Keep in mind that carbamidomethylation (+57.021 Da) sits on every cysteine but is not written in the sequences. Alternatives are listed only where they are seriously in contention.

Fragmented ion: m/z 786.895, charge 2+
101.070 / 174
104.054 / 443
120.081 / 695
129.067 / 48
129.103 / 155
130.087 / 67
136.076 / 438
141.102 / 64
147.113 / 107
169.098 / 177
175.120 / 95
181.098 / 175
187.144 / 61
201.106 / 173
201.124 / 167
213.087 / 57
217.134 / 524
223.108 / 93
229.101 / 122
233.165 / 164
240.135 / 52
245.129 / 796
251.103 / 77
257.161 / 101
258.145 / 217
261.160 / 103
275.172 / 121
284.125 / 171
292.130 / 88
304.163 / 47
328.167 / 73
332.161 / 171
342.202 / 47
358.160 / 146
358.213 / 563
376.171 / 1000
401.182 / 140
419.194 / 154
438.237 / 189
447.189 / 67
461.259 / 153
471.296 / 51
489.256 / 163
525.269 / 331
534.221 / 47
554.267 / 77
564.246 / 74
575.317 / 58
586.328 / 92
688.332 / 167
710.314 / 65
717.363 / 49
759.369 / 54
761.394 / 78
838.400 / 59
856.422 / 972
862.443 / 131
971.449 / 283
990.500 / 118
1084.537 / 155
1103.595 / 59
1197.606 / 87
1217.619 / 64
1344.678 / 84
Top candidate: MPFLIDPAYSYQK [0.99]
Formula: C75H109N15O20S
Calculated mass: 1571.7694 Da
Bond coverage: 11 of 12
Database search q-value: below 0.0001
Measured neutral mass: 1571.775 Da
Peak assignments: 101.070 imm(Q) | 104.054 imm(M) | 120.081 imm(F) | 129.103 y1-H2O | 130.087 y1-NH3 | 136.076 imm(Y) | 141.102 internal PA-CO | 147.113 y1 | 169.098 internal PA | 201.106 a2 | 213.087 internal DP | 217.134 internal PF-CO | 223.108 internal YS-CO | 229.101 b2 | 233.165 internal FL-CO | 245.129 internal PF | 251.103 internal YS | 257.161 y2-H2O | 258.145 y2-NH3 | 261.160 internal FL | 275.172 y2 | 284.125 internal DPA | 292.130 internal YQ | 332.161 internal PAY | 342.202 internal LID | 358.160 b3-H2O | 358.213 internal PFL | 376.171 b3 | 419.194 internal PAYS | 438.237 y3 | 447.189 internal DPAY | 461.259 a4 | 471.296 internal PFLI | 489.256 b4 | 525.269 y4 | 586.328 internal PFLID | 688.332 y5 | 710.314 internal PAYSYQ | 717.363 b6 | 759.369 y6 | 856.422 y7 | 971.449 y8 | 1084.537 y9 | 1197.606 y10 | 1344.678 y11

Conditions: Protease used: trypsin. MS instrument: Q Exactive.